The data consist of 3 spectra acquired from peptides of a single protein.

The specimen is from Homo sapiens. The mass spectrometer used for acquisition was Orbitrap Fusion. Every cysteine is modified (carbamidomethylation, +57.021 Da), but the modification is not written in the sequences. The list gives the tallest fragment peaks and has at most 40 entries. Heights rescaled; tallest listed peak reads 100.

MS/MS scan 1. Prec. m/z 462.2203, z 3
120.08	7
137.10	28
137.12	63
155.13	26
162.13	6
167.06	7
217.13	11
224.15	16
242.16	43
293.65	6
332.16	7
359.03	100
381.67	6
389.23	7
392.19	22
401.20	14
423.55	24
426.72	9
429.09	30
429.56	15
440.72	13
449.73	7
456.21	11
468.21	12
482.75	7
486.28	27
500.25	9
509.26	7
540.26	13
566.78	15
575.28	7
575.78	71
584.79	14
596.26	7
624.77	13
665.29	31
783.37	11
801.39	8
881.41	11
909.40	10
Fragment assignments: 120.08 = imm F, 137.12 = y1-H2O, 155.13 = y1, 224.15 = y2-H2O, 242.16 = y2, 332.16 = internal PFS, 389.23 = y3, 401.20 = b7-H3PO4++, 429.56 = parent-H3PO4+++, 449.73 = b8-H3PO4++, 456.21 = parent-H2O+++, 468.21 = internal ADR[Label:13C(6)15N(4)]D, 482.75 = y8-H3PO4++, 486.28 = y4, 540.26 = y9-H3PO4++, 566.78 = b10-H3PO4++, 575.78 = y10-H3PO4++, 624.77 = y10++, 801.39 = b7-H3PO4
Candidate: K[Label:13C(6)15N(2)]ADR[Label:13C(6)15N(4)]DQS[Phospho]PFSK[Label:13C(6)15N(2)] (prob. 99%)

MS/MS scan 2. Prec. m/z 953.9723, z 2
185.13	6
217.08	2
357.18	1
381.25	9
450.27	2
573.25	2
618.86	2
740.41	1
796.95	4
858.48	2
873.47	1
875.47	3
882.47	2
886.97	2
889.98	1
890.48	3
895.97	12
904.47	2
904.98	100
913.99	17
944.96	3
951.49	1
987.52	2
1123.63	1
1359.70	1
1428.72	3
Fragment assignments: 185.13 = y1, 217.08 = b2, 357.18 = internal ELN, 381.25 = y3, 450.27 = y4-H3PO4, 573.25 = b5, 618.86 = y10-H3PO4++, 740.41 = y12-H3PO4++, 796.95 = y13-H3PO4++, 858.48 = y7-H3PO4, 904.98 = parent-H3PO4++, 944.96 = parent-H2O++, 951.49 = b8, 987.52 = y8-H3PO4, 1123.63 = y9-H3PO4, 1359.70 = b11, 1428.72 = b12-H3PO4
Candidate: SELNEIK[Label:13C(6)15N(2)]ENQR[Label:13C(6)15N(4)]S[Phospho]PVR[Label:13C(6)15N(4)] (prob. 99%)

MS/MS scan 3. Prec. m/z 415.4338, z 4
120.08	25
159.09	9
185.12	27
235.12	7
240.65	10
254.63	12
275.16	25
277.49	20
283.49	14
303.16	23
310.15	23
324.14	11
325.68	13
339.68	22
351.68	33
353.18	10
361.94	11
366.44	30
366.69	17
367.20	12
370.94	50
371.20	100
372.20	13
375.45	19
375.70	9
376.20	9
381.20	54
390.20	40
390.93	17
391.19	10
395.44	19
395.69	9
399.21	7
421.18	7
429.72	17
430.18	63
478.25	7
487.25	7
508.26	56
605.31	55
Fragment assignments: 120.08 = imm F, 159.09 = imm W, 185.12 = y1, 235.12 = internal PH, 240.65 = b3++, 254.63 = y3++, 275.16 = b4-H3PO4++, 303.16 = y4++, 324.14 = b4++, 339.68 = b5-H3PO4++, 351.68 = y5++, 371.20 = y2, 390.93 = parent-H3PO4++++, 391.19 = parent-H3PO4++++ M+1, 508.26 = y3, 605.31 = y4
Candidate: FR[Label:13C(6)15N(4)]R[Label:13C(6)15N(4)]S[Phospho]ET[Phospho]PPHWR[Label:13C(6)15N(4)] (prob. 99%)

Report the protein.
Peptidyl-prolyl cis-trans isomerase G (PPIG, Q13427).

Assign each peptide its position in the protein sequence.
FRRSETPPHWR (353-363), SELNEIKENQRSPVR (386-400), KADRDQSPFSK (681-691).

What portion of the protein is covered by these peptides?
They account for 37 of the protein's 754 residues (5%).